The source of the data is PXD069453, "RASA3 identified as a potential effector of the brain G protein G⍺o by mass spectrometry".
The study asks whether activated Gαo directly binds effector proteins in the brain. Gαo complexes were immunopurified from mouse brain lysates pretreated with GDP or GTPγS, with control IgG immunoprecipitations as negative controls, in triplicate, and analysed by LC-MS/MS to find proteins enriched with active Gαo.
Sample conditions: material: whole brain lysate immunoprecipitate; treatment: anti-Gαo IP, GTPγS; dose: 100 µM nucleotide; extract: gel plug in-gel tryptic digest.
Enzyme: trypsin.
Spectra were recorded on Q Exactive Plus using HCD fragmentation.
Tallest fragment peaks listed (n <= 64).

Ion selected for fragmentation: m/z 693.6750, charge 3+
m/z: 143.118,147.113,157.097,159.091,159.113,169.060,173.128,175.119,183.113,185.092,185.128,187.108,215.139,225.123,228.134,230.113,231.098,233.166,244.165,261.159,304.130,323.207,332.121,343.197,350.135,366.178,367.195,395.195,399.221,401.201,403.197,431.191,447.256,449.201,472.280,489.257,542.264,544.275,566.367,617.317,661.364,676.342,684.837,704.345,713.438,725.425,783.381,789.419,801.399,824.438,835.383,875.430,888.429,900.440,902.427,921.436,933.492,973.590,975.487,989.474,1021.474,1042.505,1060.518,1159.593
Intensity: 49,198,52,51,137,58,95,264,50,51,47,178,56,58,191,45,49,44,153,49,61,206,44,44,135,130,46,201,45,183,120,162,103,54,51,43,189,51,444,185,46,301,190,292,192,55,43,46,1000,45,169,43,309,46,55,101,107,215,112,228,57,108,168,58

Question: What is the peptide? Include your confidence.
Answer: EGYVLQTEVATSPSGAWQR, 0.99

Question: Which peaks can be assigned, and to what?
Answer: y1 = 175.119, y3 = 489.257, y5 = 617.317, y6 = 704.345, y7 = 801.399, y7++ = 401.201, y8 = 888.429, y9 = 989.474, y10 = 1060.518, y11 = 1159.593, y18++ = 975.487, b3 = 350.135, b4 = 449.201, y7-H2O = 783.381, y10-H2O = 1042.505, b2-H2O = 169.060, b3-H2O = 332.121, b4-H2O = 431.191, b5-H2O = 544.275, b8-H2O = 902.427, int(SP-CO) = 157.097, int(SP) = 185.092, int(QT) = 230.113, int(TE) = 231.098, int(LQT) = 343.197, immonium W = 159.091

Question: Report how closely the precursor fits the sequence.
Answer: The calculated m/z equals 693.6762; accordingly, the error equals -1.8 ppm.

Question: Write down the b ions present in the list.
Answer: b3 and b4.

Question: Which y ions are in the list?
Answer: y1, y3, y5, y6, y7, y8, y9, y10, y11 and y18.